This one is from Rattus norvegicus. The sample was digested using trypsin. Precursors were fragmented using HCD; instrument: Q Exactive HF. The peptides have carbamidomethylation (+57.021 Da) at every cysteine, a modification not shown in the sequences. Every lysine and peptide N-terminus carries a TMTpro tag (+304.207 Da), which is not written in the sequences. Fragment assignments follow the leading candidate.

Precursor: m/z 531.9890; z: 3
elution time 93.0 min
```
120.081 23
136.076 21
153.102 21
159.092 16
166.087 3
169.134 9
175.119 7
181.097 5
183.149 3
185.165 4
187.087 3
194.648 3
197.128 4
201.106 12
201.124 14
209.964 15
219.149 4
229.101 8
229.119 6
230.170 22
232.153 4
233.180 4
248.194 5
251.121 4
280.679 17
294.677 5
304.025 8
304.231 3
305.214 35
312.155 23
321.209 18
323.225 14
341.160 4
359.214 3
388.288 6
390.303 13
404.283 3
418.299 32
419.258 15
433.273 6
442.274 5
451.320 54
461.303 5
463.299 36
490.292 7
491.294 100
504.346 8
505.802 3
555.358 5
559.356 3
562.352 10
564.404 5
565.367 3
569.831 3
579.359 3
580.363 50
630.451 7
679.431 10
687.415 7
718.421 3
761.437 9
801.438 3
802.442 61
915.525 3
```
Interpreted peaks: [(491.294, "b1"), (802.442, "b4"), (451.320, "y1"), (580.363, "y2"), (463.299, "a1"), (305.214, "intact tag"), (312.155, "int PVD"), (159.092, "imm W"), (201.124, "int DL-28"), (679.431, "y3"), (562.352, "y2-18"), (169.134, "int PV-28"), (687.415, "b3"), (229.119, "int DL"), (197.128, "int PV"), (915.525, "b5")]
Proposed peptide: WPVDLVEK
Match probability: 99%
Also possible: none close
PTMs: only the fixed ones | Elemental formula: C63[13C]14H122N12[15N]4O19 | Theoretical neutral mass: 1592.9423 Da | Precursor error: +1.8 ppm | Backbone bonds with an ion: 6 of 7 | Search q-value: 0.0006 | Stretches of unproven order: P2-V3